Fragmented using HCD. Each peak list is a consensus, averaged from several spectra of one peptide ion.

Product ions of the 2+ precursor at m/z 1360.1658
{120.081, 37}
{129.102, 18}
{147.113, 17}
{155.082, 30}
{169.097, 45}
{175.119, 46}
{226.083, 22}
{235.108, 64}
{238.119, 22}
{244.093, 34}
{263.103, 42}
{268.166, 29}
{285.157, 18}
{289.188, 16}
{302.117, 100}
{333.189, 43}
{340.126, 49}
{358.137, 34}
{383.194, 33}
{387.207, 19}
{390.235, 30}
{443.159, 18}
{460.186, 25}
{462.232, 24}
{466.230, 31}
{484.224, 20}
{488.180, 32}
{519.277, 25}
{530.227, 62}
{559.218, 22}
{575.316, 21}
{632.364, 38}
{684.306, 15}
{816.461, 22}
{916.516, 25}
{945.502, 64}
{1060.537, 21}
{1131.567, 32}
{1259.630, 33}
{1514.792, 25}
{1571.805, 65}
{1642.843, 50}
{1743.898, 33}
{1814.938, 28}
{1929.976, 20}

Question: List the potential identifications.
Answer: DFLPGM[Oxidation]LDATAGGVVQADEQLLESAR
Confidence: 0.99

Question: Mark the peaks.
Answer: 120.081 F immonium; 155.082 int PG; 175.119 y1; 235.108 a2; 263.103 b2; 268.166 int LPG; 285.157 int AGGV; 302.117 int PGM[Oxidation]; 333.189 y3; 462.232 y4; 530.227 int PGM[Oxidation]LD; 575.316 y5; 816.461 y7; 945.502 y8; 1060.537 y9; 1131.567 y10; 1259.630 y11; 1514.792 y14; 1571.805 y15; 1642.843 y16; 1743.898 y17; 1814.938 y18; 1929.976 y19

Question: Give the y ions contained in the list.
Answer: y1, y3, y4, y5, y7, y8, y9, y10, y11, y14, y15, y16, y17, y18 and y19.